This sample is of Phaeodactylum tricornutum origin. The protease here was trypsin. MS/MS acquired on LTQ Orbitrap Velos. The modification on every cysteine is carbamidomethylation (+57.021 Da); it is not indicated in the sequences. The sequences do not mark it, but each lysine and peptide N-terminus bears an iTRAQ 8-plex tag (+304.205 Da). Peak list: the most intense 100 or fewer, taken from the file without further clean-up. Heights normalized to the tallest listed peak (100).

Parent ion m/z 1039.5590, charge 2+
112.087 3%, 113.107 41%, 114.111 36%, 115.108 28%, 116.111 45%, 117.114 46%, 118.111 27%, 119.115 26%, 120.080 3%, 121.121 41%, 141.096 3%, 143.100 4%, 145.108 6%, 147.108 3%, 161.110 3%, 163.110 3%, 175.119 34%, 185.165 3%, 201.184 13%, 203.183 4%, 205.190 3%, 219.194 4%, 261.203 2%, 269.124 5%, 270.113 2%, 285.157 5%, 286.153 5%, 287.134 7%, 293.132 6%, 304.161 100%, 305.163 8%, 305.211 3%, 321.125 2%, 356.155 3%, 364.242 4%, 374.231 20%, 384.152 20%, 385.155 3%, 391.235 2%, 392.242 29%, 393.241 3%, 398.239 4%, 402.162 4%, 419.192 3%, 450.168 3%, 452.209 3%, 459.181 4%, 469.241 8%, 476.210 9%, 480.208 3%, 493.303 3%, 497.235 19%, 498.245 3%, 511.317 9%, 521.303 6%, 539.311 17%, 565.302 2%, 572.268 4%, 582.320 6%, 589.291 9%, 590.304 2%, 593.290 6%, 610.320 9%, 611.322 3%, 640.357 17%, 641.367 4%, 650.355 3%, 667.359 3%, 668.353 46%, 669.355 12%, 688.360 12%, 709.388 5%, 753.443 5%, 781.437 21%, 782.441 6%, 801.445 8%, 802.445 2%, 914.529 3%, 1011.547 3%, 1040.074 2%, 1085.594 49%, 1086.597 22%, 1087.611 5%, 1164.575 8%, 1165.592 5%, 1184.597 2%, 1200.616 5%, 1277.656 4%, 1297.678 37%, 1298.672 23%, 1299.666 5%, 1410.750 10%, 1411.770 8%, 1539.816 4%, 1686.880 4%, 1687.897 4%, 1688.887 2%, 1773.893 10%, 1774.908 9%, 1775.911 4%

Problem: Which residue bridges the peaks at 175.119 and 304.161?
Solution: A difference of 129.042 is observed; it matches glutamate (E), residue mass 129.043.

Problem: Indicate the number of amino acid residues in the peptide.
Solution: Peptide length = 16 residues.

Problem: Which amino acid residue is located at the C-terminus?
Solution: The residue is arginine (R).

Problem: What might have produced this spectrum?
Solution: SFELPDGNIIVIGN(+0.98)ER [99%]

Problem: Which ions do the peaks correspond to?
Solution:
175.119,y1
304.161,y2
419.192,y3
476.210,y4
589.291,y5
688.360,y6
801.445,y7
914.529,y8
1085.594,y10
1200.616,y11
1297.678,y12
1410.750,y13
1539.816,y14
1686.880,y15
392.242,b1
539.311,b2
668.353,b3
781.437,b4
1164.575,b8
1277.656,b9
286.153,y2-H2O
287.134,y2-NH3
402.162,y3-NH3
459.181,y4-NH3
572.268,y5-NH3
1011.547,y9-NH3
521.303,b2-H2O
364.242,a1
511.317,a2
640.357,a3
753.443,a4
285.157,internal-GNI
384.152,internal-PDGN
398.239,internal-GNII
497.235,internal-PDGNI
610.320,internal-PDGNII
112.087,Imm-R-NH3
305.211,whole tag
113.107,tag reporter
114.111,tag reporter
115.108,tag reporter
116.111,tag reporter
117.114,tag reporter
118.111,tag reporter
119.115,tag reporter
121.121,tag reporter
305.163,y2 iso1
385.155,internal-PDGN iso1
611.322,internal-PDGNII iso1
669.355,b3 iso1
782.441,b4 iso1
802.445,y7 iso1
1086.597,y10 iso1
1298.672,y12 iso1
1299.666,y12 iso2
1687.897,y15 iso1
1688.887,y15 iso2

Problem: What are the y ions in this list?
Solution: y1, y2, y3, y4, y5, y6, y7, y8, y10, y11, y12, y13, y14 and y15.

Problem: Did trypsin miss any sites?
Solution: Count: 0.

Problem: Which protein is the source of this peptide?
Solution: Actin (PTTT1_LOCUS22685, A0A8J9X3W5), residues 241 to 256 (other genes whose proteins hold it: 5).